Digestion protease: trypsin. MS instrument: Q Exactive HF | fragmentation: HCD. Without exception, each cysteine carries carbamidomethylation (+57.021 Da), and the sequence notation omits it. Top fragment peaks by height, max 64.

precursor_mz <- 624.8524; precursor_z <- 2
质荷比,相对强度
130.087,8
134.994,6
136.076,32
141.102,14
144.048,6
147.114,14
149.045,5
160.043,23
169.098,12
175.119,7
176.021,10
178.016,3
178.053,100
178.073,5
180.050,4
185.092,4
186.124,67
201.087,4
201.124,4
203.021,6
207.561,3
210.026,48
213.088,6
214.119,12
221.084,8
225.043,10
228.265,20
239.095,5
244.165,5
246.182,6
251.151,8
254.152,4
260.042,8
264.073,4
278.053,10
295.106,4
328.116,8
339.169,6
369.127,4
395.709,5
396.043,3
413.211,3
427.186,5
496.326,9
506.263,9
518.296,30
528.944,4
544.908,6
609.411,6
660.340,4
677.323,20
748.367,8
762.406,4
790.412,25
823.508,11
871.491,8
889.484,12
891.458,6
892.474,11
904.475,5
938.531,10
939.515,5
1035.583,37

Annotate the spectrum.
147.114 y_1 | 246.182 y_2 | 496.326 y_4 | 609.411 y_5 | 823.508 y_7 | 938.531 y_8 | 1035.583 y_9 | 518.296 y_9 2+ | 214.119 b_2 | 130.087 y_1-NH3 | 186.124 a_2 | 328.116 int. PDD | 427.186 int. VPDD | 677.323 int. PDDVLH

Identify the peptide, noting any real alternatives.
NVPDDVLHLVK
Reliability: almost certain

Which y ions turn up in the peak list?
y1, y2, y4, y5, y7, y8 and y9.

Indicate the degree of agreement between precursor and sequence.
Against the calculated m/z of 624.8510, the error is +2.3 ppm.

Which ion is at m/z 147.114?
The identity of the m/z 147.114 peak is y_1: the last residue (K), charge 1+.

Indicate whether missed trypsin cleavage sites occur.
None present.